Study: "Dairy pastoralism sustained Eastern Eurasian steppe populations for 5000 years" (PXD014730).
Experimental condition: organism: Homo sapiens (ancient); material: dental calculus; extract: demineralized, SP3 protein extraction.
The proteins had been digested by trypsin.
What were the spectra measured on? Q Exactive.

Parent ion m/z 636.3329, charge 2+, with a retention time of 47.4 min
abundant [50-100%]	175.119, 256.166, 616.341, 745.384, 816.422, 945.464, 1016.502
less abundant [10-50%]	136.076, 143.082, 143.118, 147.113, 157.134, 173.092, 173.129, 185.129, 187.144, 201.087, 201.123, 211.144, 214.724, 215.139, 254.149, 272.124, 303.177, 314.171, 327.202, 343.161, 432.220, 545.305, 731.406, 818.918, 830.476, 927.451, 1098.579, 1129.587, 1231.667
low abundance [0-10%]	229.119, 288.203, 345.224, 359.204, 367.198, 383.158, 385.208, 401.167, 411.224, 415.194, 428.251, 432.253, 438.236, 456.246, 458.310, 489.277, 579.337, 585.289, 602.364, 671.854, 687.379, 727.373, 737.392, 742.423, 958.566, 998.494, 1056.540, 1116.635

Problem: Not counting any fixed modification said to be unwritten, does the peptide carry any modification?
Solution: Modifications to report: none.

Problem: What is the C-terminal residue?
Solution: It is arginine (R).

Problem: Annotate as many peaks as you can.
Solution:
y1: 175.119
y3: 303.177
y4: 432.220
y5: 545.305
y6: 616.341
y7: 745.384
y8: 816.422
y9: 945.464
y10: 1016.502
y11: 1129.587
b2: 143.082
b3: 256.166
b4: 327.202
b5: 456.246
y4-NH3: 415.194
y9-H2O: 927.451
y10-H2O: 998.494
b5-H2O: 438.236
a5: 428.251
int. AL-CO: 157.134
int. AE-CO: 173.092
int. AL: 185.129
int. AE: 201.087
int. AEA: 272.124
int. LAE: 314.171
int. ALAE: 385.208
int. AEAE: 401.167

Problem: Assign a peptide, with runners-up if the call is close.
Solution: AALAEAEAIEGAR (confidence 0.99)

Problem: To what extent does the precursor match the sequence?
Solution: -0.4 ppm, based on a calculated m/z of 636.3331.

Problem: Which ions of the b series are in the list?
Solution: b2, b3, b4 and b5.